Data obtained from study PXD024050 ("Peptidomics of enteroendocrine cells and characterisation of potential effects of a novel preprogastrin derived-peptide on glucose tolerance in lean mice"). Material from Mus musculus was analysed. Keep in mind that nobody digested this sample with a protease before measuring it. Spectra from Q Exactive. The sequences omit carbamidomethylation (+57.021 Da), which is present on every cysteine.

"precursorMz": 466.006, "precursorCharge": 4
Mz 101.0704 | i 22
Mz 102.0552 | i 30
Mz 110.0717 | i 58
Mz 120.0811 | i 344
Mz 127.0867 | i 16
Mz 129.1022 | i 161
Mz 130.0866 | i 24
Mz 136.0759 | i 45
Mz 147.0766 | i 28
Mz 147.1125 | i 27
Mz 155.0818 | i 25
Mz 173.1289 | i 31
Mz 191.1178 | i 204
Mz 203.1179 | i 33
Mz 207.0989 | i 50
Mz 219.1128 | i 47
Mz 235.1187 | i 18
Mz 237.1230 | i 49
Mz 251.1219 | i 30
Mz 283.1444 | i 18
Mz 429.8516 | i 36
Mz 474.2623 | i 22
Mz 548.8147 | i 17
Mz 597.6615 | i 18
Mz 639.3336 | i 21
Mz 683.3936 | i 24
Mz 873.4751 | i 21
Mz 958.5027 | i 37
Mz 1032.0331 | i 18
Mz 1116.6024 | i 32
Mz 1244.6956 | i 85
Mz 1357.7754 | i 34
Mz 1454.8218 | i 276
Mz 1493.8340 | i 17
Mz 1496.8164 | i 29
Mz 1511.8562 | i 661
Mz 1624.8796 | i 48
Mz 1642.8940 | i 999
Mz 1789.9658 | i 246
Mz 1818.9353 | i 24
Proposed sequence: AFMGPLKKDRIAKEEGA
Reliability: 0.99
Monoisotopic mass: 1859.9928 Da
Backbone bonds with an ion: 9 of 16
Source protein: Large ribosomal subunit protein uL3 (Rpl3, P27659)
Residues: 387-403
Precursor neutral mass: 1859.995 Da
Explained peaks:
Mz 101.0704 | i 22 | ion ?
Mz 102.0552 | i 30 | ion immonium E
Mz 110.0717 | i 58 | ion ?
Mz 120.0811 | i 344 | ion immonium F
Mz 127.0867 | i 16 | ion internal GP-CO
Mz 129.1022 | i 161 | ion ?
Mz 130.0866 | i 24 | ion ?
Mz 136.0759 | i 45 | ion ?
Mz 147.0766 | i 28 | ion y2
Mz 147.1125 | i 27 | ion ?
Mz 155.0818 | i 25 | ion internal GP
Mz 173.1289 | i 31 | ion ?
Mz 191.1178 | i 204 | ion a2
Mz 203.1179 | i 33 | ion ?
Mz 207.0989 | i 50 | ion ?
Mz 219.1128 | i 47 | ion b2
Mz 235.1187 | i 18 | ion ?
Mz 237.1230 | i 49 | ion ?
Mz 251.1219 | i 30 | ion ?
Mz 283.1444 | i 18 | ion ?
Mz 429.8516 | i 36 | ion ?
Mz 474.2623 | i 22 | ion ?
Mz 548.8147 | i 17 | ion ?
Mz 597.6615 | i 18 | ion ?
Mz 639.3336 | i 21 | ion ?
Mz 683.3936 | i 24 | ion ?
Mz 873.4751 | i 21 | ion y8
Mz 958.5027 | i 37 | ion ?
Mz 1032.0331 | i 18 | ion ?
Mz 1116.6024 | i 32 | ion y10
Mz 1244.6956 | i 85 | ion y11
Mz 1357.7754 | i 34 | ion y12
Mz 1454.8218 | i 276 | ion y13
Mz 1493.8340 | i 17 | ion y14-H2O
Mz 1496.8164 | i 29 | ion ?
Mz 1511.8562 | i 661 | ion y14
Mz 1624.8796 | i 48 | ion y15-H2O
Mz 1642.8940 | i 999 | ion y15
Mz 1789.9658 | i 246 | ion y16
Mz 1818.9353 | i 24 | ion ?